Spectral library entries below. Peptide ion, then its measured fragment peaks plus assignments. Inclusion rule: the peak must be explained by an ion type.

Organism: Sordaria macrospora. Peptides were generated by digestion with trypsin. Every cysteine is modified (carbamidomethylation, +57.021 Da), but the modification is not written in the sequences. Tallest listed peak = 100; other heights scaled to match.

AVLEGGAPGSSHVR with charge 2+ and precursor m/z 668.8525
143.118  14 a2
171.113  24 b2
175.119  3 y1
215.139  6 internal-LE-CO
243.134  10 internal-LE
274.187  2 y2
284.197  10 b3
300.154  5 internal-LEG
315.130  4 internal-EGGA
357.177  2 internal-LEGG
370.197  12 y7++
413.239  3 b4
462.736  4 y10++
498.275  1 y4
518.253  3 y11-H2O++
565.269  1 internal-PGSSHV
570.325  1 a7
583.803  5 y12++
585.306  1 y5
598.319  2 b7
642.330  4 y6
721.373  2 y7-H2O
722.351  4 y7-NH3
739.384  100 y7
810.420  11 y8
867.443  17 y9
907.435  2 y10-NH3
924.464  69 y10
1035.487  3 y11-H2O
1053.509  34 y11
1166.594  13 y12
Confidence: 99%